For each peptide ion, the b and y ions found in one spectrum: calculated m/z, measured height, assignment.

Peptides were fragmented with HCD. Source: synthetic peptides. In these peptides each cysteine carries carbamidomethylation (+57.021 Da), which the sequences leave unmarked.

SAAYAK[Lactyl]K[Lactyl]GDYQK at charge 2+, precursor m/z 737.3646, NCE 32
(230.114; 100) b3
(159.076; 84) b2
(1081.552; 80) y8
(810.399; 73) y6
(610.283; 65) y5
(1010.515; 64) y7
(147.113; 34) y1
(1244.616; 27) y9
(438.235; 24) y3
(393.177; 14) b4
(553.262; 13) y4
(275.171; 13) y2
(505.761; 11) y7(2+)
(1315.653; 10) y10
(622.812; 10) y9(2+)
(464.214; 10) b5
(541.280; 6) y8(2+)
(664.330; 6) b6
(1036.495; 3) b9
(921.468; 1) b8
(1327.616; 1) b11
(461.237; 1) b8(2+)
(1199.558; 1) b10

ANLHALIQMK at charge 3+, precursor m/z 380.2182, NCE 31
(420.742; 100) y7(2+)
(703.417; 74) y6
(147.113; 71) y1
(534.305; 65) y9(2+)
(278.153; 49) y2
(519.296; 31) y4
(477.284; 25) y8(2+)
(186.087; 21) b2
(632.380; 21) y5
(406.212; 13) y3
(436.230; 9) b4
(620.352; 6) b6
(507.267; 4) b5
(840.476; 2) y7
(218.619; 1) b4(2+)

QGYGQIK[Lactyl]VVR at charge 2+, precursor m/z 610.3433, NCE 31
(175.119; 100) y1
(186.087; 76) b2
(573.372; 69) y4
(871.536; 64) y7
(686.456; 41) y5
(373.256; 37) y3
(406.172; 34) b4
(814.515; 24) y6
(349.151; 23) b3
(1034.599; 23) y8
(274.187; 23) y2
(1091.621; 13) y9
(523.287; 7) b9(2+)
(407.761; 2) y6(2+)
(534.231; 2) b5
(517.803; 2) y8(2+)
(424.219; 2) b7(2+)
(1045.568; 1) b9
(847.431; 1) b7

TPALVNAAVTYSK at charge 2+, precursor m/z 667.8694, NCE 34
(270.145; 100) b3
(199.108; 78) b2
(853.441; 75) y8
(952.510; 71) y9
(498.256; 53) y4
(383.229; 40) b4
(668.361; 34) y6
(1065.594; 33) y10
(1136.631; 32) y11
(234.145; 31) y2
(739.398; 25) y7
(597.324; 25) y5
(397.208; 23) y3
(617.346; 19) y12(2+)
(147.113; 13) y1
(482.297; 8) b5
(738.414; 7) b8
(667.377; 4) b7
(370.203; 3) y7(2+)
(837.483; 3) b9
(533.301; 2) y10(2+)
(596.340; 2) b6

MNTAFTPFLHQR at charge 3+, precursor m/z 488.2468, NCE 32
(797.442; 100) y6
(399.224; 98) y6(2+)
(175.119; 79) y1
(440.236; 46) y3
(553.320; 32) y4
(449.748; 28) y7(2+)
(246.091; 27) b2
(1045.558; 22) y8
(700.389; 21) y5
(303.178; 19) y2
(898.489; 16) y7
(523.283; 10) y8(2+)
(220.622; 8) y3(2+)
(1116.595; 6) y9
(350.698; 6) y5(2+)
(347.138; 5) b3
(609.325; 3) y10(2+)
(558.801; 3) y9(2+)
(565.244; 2) b5
(418.175; 2) b4

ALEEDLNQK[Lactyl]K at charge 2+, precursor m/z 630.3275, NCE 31
(185.128; 100) b2
(1075.527; 60) y8
(946.484; 50) y7
(589.330; 45) y4
(817.441; 40) y6
(347.229; 37) y2
(702.414; 32) y5
(147.113; 31) y1
(314.171; 17) b3
(475.287; 13) y3
(443.214; 12) b4
(671.325; 7) b6
(558.241; 4) b5
(538.267; 3) y8(2+)
(1188.611; 3) y9
(351.711; 2) y5(2+)
(913.426; 2) b8
(594.809; 2) y9(2+)
(473.746; 1) y7(2+)
(785.368; 1) b7
(1113.542; 1) b9

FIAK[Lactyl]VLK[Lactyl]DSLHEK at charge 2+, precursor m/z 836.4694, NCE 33
(1041.557; 100) y8
(1140.626; 87) y9
(1411.779; 55) y11
(928.473; 50) y7
(261.160; 44) b2
(728.357; 34) y6
(413.214; 29) y3
(1340.742; 27) y10
(613.330; 26) y5
(532.313; 22) b4
(706.393; 14) y11(2+)
(332.197; 13) b3
(631.381; 11) b5
(670.875; 10) y10(2+)
(276.155; 7) y2
(526.298; 6) y4
(147.113; 5) y1
(744.465; 3) b6
(944.582; 2) b7
(521.282; 2) y8(2+)
(570.817; 2) y9(2+)
(762.935; 2) y12(2+)
(1396.783; 1) b11

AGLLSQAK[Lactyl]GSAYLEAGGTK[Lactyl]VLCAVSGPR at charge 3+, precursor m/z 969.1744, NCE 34
(242.150; 100) b3
(175.119; 98) y1
(1461.758; 73) b14
(355.234; 39) b4
(416.225; 39) y4
(925.477; 37) y17(2+)
(129.066; 33) b2
(442.266; 30) b5
(731.383; 29) b14(2+)
(272.172; 23) y2
(515.294; 20) y5